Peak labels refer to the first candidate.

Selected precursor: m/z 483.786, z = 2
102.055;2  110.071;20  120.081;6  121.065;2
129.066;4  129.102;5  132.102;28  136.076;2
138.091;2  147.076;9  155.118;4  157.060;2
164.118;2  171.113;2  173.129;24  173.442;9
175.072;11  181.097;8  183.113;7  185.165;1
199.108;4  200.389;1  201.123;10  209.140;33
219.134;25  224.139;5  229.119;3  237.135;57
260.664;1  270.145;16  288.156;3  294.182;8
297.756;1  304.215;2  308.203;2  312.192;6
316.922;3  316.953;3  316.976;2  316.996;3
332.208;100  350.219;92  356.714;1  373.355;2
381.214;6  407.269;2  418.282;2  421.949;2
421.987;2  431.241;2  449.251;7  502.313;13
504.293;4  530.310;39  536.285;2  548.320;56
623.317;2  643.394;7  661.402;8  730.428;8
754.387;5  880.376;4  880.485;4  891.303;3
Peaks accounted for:
110.071  imm(H)
132.102  y1
147.076  int(SS-CO)
157.060  int(SS-H2O)
171.113  int(PT-CO)
175.072  int(SS)
181.097  int(PT-H2O)
199.108  int(PT)
201.123  y2-H2O
209.140  a2
219.134  y2
224.139  b4++
237.135  b2
288.156  y3-H2O
294.182  int(IPT-H2O)
312.192  int(IPT)
332.208  b3-H2O
350.219  b3
530.310  b5-H2O
548.320  b5
643.394  b6-H2O
661.402  b6
730.428  y7
Match: HVIPTISSI - very high
Calculated monoisotopic mass: 965.5546 Da
Intensity explained: 76%
Bond coverage: 7 of 8
Observed mass: 965.557 Da

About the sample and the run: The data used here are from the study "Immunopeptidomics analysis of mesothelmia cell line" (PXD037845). organism=Homo sapiens. Enzyme: none (no digestion step). The experiment used Orbitrap Fusion as its mass spectrometer.